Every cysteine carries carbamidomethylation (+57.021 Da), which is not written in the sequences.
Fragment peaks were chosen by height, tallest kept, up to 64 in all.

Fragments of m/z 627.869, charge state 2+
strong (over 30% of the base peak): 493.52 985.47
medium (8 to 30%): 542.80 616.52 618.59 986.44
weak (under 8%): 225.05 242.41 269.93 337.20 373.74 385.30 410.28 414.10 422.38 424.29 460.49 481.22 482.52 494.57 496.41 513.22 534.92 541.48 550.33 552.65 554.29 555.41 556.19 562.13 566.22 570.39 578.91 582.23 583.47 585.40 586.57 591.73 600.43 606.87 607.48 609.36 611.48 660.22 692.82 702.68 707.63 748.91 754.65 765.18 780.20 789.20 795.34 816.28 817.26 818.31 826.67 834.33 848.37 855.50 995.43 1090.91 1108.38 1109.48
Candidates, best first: {"LGVPADELSLIK": "confident, 99%"}
PTMs: none; Intensity explained: 67%; Bond coverage: 4 of 11; Neutral mass: 1253.723 Da
Annotated peaks: 269.93 [b3]; 493.52 [y9^2]; 542.80 [y10^2]; 556.19 [y5-NH3]; 618.59 [precursor-H2O^2]; 795.34 [b8]; 985.47 [y9]; 986.44 [y9+i]; 1108.38 [b11]

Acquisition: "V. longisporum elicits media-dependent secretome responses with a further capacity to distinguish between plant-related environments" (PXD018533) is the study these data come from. The analysed material came from Verticillium longisporum. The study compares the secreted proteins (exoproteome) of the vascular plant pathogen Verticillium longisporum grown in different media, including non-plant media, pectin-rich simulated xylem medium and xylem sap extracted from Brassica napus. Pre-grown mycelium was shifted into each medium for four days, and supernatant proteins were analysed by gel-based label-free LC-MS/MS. The sample: strain: Vl43; material: culture supernatant (exoproteome); medium: simulated xylem medium; time: 4 days in test medium after 4 days pre-culture. Cleaved with trypsin. Measured on LTQ Orbitrap Velos (CID). Expect fragment mass errors of up to 0.5 m/z.